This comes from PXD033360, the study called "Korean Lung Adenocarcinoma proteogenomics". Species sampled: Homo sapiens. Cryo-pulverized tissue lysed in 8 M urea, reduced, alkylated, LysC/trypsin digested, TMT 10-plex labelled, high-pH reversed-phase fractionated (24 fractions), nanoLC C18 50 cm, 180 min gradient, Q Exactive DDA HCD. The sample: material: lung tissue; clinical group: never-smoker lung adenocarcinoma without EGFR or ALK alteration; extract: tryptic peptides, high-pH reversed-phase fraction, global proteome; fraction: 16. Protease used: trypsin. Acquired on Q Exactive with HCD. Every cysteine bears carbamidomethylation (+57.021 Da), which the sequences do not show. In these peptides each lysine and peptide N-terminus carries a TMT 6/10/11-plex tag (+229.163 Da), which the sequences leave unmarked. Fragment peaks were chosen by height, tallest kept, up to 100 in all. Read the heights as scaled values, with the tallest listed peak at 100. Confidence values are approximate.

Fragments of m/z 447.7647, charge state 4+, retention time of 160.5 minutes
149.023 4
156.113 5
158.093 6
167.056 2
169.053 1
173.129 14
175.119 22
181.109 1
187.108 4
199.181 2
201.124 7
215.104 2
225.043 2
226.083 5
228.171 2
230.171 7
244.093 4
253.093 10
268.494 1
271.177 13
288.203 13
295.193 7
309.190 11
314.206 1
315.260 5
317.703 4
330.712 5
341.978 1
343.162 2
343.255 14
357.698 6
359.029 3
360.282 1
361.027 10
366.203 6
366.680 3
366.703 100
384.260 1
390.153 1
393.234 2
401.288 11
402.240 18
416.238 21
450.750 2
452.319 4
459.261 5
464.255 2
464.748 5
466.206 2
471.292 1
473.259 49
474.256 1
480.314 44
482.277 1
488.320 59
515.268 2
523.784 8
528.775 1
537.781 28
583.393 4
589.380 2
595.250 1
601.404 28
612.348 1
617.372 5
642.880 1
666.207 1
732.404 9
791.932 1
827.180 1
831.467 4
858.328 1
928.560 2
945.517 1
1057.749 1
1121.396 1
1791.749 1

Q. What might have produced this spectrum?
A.
* IHHDVNELLSLLR (confidence 99%)

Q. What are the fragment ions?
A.
366.703 b4++
488.320 y4+
473.259 b6++
480.314 b2+
601.404 y5+
537.781 b7++
175.119 y1+
416.238 b5++
343.255 b1+
173.129 int LS-CO
271.177 y2-NH3+
288.203 y2+
401.288 y3+
309.190 b3++
253.093 int HD
732.404 b4+
201.124 int LS
230.171 cleaved tag
357.698 b4-H2O++
158.093 y1-NH3+
464.748 b6-NH3++
315.260 a1+
617.372 b3+
226.083 int NE-H2O
452.319 a2+
583.393 y5-H2O+
244.093 int NE
831.467 b5+
187.108 int DV-CO
464.255 b6-H2O++
343.162 int VNE
466.206 int HDVN
589.380 a3+
215.104 int DV
390.153 int HHD
471.292 y4-NH3+
384.260 y3-NH3+
945.517 b6+
528.775 b7-H2O++
314.206 int LLS